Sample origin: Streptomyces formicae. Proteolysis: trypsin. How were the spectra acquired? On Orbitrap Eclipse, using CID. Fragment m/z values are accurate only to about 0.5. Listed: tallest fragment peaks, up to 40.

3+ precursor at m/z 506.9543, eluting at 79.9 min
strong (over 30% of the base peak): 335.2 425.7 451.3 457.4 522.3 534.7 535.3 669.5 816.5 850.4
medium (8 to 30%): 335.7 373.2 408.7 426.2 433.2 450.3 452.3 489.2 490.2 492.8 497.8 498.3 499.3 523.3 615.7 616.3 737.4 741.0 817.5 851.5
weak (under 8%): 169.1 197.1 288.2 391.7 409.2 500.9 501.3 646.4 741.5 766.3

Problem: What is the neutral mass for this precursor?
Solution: Neutral mass: 1517.841 Da; formula: (m/z − 1.00728) × 3.

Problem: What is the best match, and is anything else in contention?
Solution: [+304.2071]-DMDAIFAK[+304.2071]
Reliability: 0.98

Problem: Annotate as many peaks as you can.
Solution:
ion	m/z
y3^2	335.2
y4^2	391.7
b5^2	425.7
y1	451.3
y1 13C	452.3
b6^2	499.3
prec-H2O^3	500.9
y2	522.3
b7^2	534.7
y3	669.5
b4	737.4
b5	850.4
b5 13C	851.5